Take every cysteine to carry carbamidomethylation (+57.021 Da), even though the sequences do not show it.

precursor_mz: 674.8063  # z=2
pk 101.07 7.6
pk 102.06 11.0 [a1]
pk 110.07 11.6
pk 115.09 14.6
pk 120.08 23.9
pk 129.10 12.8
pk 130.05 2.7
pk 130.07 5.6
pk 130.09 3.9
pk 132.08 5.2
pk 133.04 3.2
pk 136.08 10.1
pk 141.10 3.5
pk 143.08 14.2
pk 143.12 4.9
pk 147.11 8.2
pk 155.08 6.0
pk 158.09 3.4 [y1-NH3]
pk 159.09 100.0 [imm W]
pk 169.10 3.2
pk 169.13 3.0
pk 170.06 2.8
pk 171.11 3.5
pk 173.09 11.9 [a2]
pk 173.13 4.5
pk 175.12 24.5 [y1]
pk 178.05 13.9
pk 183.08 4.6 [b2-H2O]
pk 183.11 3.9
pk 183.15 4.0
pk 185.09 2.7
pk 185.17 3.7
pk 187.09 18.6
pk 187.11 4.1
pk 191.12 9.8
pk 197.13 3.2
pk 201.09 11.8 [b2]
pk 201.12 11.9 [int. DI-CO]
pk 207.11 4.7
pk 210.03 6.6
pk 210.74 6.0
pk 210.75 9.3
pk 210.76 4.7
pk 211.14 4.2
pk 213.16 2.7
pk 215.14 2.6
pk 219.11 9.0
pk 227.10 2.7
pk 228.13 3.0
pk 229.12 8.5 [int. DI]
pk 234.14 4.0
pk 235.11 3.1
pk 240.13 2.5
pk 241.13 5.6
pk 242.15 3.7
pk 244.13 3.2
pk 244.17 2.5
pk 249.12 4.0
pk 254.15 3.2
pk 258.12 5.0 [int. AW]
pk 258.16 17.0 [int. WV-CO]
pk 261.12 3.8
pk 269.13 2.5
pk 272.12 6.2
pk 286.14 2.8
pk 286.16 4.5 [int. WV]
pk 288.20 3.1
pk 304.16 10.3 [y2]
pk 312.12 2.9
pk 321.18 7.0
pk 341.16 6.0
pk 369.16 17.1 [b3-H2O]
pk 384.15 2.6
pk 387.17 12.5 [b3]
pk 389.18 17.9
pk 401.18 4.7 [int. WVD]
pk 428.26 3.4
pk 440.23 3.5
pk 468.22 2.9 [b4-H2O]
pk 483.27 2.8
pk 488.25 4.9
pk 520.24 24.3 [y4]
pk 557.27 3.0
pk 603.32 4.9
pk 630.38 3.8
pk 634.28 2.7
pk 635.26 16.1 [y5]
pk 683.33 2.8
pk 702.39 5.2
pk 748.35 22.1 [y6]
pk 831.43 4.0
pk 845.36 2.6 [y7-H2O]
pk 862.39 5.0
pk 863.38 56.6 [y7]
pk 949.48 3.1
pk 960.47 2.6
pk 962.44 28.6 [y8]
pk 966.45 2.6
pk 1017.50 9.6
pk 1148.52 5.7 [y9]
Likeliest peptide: EAWVDIDSEQ[Deamidated]R (prob. 99%)
Elemental formula: C57H85N15O23; Monoisotopic mass: 1347.5943 Da; Error: +2.8 ppm; Intensity explained: 50%; Residues whose order the peaks leave open: E1-A2, S8-E9

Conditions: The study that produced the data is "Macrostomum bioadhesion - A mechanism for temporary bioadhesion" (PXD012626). Biological source: Macrostomum lignano. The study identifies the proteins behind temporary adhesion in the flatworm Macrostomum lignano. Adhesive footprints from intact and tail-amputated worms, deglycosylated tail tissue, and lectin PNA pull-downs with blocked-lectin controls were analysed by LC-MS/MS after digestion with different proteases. The sample: strain: DV1; material: tail tissue; extract: deglycosylated. The digestion used trypsin. Data were collected with HCD fragmentation on Q Exactive.